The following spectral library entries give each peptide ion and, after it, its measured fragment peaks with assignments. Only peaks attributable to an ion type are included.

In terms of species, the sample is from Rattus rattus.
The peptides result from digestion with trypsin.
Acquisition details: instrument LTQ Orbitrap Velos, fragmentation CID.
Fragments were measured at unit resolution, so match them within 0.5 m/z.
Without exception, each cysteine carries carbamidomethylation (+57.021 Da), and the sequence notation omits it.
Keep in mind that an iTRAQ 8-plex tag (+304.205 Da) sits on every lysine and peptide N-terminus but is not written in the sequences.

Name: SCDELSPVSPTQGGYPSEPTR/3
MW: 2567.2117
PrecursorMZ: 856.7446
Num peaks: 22
645.45 372 y12^2
686.23 999 y6
687.18 315 y6+i
688.70 326 y13^2 or b10^2
787.38 508 y15^2
803.42 265 b12^2
830.35 157 y16^2
887.17 150 y17^2
906.20 105 y8
909.21 237 b5
910.21 85 b5+i
942.30 492 b15^2
963.13 314 y9
964.15 152 y9+i
996.14 639 b6
997.13 259 b6+i
1098.35 190 b18^2
1192.26 329 y11 or b8
1261.57 100 b9-H2O
1279.55 409 b9
1280.71 146 b9+i
1376.61 102 b10 or y13
Confidence in the match: firm, 99%

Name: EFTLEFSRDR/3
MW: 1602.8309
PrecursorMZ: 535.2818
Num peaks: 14
175.07 516 y1
290.25 138 y2
340.86 425 y5^2
434.34 887 b1
581.35 453 b2
585.91 676 y9^2
657.71 164 b8^2
662.41 182 y5-H2O
664.42 627 b3-H2O
680.44 145 y5
682.40 453 b3
715.40 999 b9^2
795.51 215 b4
924.59 354 b5
Confidence in the match: firm, 99%

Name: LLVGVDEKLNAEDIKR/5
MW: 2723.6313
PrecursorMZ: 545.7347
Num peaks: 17
315.75 121 b3^2
393.86 167 b5^2
418.32 967 b1
419.37 61 b1+i
482.85 134 y5^2
503.48 175 a2
518.33 251 y6^2
575.35 512 y7^2
608.83 120 y10^3
630.49 486 b3
631.88 422 y8^2
647.15 486 y11^3
680.29 196 y12^3
687.49 306 b4
688.49 53 b4+i
699.21 999 y13^3
731.96 443 b8^2
Confidence in the match: firm, 99%